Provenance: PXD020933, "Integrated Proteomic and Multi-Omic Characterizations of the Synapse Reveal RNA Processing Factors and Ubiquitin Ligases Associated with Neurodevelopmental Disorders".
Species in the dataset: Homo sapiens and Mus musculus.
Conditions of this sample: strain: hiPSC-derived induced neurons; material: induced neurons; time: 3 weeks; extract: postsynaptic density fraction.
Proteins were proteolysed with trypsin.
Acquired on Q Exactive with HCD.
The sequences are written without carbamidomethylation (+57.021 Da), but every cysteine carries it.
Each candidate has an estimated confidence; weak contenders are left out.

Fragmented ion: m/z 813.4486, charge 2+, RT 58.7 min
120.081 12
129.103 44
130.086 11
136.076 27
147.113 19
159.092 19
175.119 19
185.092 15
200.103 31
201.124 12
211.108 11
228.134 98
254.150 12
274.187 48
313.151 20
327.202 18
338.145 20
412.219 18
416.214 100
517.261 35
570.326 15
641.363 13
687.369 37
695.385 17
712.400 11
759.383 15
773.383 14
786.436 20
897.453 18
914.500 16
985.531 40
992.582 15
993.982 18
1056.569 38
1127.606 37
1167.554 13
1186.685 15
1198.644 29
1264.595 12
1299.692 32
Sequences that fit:
- LNVTAAAAQVGLTPGDK 0.99
Mods: none | Molecular formula: C70H120N20O24 | Calculated monoisotopic mass: 1624.8784 Da | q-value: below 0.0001 | Protein's organism: Homo sapiens | Residues the ladder does not order: L1-N2, G11-L12, P14-D16
Labelled peaks: 416.214 is y4+; 228.134 is b2+; 129.103 is y1-H2O+; 985.531 is y10+; 1056.569 is y11+; 687.369 is y7+; 1127.606 is y12+; 517.261 is y5+; 1299.692 is y14+; 200.103 is internal AQ; 1198.644 is y13+; 786.436 is y8+; 147.113 is y1+; 327.202 is b3+; 914.500 is y9+; 570.326 is b6+; 641.363 is b7+; 201.124 is internal VT; 712.400 is b8+; 130.086 is y1-NH3+; 211.108 is b2-NH3+